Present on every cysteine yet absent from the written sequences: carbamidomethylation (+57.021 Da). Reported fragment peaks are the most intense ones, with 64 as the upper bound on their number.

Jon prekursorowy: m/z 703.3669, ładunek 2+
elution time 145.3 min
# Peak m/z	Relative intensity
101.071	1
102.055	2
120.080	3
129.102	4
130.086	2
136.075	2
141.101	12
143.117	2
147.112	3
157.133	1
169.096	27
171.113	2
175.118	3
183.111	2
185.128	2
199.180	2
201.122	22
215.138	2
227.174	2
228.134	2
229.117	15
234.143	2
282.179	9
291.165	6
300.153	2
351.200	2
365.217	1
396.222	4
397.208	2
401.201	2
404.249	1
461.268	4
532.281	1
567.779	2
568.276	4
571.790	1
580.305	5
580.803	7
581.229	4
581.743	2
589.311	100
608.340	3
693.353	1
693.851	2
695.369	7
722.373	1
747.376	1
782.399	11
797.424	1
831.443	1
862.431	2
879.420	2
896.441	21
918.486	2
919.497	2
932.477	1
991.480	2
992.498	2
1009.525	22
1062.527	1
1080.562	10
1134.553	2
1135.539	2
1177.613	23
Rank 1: VEPALNSSFGLGSK
Confidence: confident
Chemical formula: C62H100N16O21
Calculated mass: 1404.7249 Da
Precursor mass error: -4.0 ppm
Termini: one end was not made by the enzyme
Peak assignments: y12++ = 589.311; int PA = 169.096; y12+ = 1177.613; a2+ = 201.122; y10+ = 1009.525; y9+ = 896.441; b2+ = 229.117; int PA-CO = 141.101; y8+ = 782.399; y11+ = 1080.562; int PAL = 282.179; y12-NH3++ = 580.803; y7+ = 695.369; y3+ = 291.165; y12-H2O++ = 580.305; y1-H2O+ = 129.102; y5+ = 461.268; int PALN = 396.222; y1+ = 147.112; y6+ = 608.340; imm. F = 120.080; y2+ = 234.143; y10-NH3+ = 992.498; int GL = 171.113; imm. E = 102.055; b4+ = 397.208; y9-NH3+ = 879.420; int GL-CO = 143.117; int AL = 185.128; int LN = 228.134; y1-NH3+ = 130.086; int AL-CO = 157.133; b7-H2O+ = 693.353; y4+ = 404.249

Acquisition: The proteins underwent trypsin digestion. Instrument: Q Exactive (fragmentation by HCD).